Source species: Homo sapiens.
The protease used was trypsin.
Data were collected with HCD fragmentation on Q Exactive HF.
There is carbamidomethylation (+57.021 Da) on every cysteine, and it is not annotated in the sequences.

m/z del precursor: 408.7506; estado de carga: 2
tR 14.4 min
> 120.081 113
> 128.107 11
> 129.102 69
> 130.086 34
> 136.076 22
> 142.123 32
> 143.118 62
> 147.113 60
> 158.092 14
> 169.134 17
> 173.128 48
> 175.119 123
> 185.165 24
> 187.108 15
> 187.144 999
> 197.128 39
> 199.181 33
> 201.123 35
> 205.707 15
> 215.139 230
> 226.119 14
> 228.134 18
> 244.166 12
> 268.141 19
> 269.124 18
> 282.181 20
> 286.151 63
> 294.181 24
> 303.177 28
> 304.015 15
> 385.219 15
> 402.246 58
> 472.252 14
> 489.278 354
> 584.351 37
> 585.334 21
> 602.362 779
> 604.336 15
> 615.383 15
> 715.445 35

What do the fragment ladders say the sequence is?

Precursor (2+) at m/z 408.7506: neutral mass 815.487 Da.

Reading the y ions from the C-terminus, with water plus a proton (19.018) as the start:
y1 175.119: +156.101 = R
y2 303.177: +128.058 = Q
y3 402.246: +99.069 = V
y4 489.278: +87.032 = S
y5 602.362: +113.084 = L/I
y6 715.445: +113.083 = L/I
Final y -> MH+: 101.05 = T

matched_peptide = TLLSVQR; calculated_mass = 815.487 Da. The masses do not tell L from I, so that choice is not read from the ladders.

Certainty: confident, 99%
Fragment assignments:
175.119 y1
303.177 y2
402.246 y3
489.278 y4
602.362 y5
715.445 y6
215.139 b2
158.092 y1-NH3
286.151 y2-NH3
385.219 y3-NH3
472.252 y4-NH3
584.351 y5-H2O
585.334 y5-NH3
197.128 b2-H2O
187.144 a2
173.128 int LS-CO
187.108 int SV
201.123 int LS
228.134 int VQ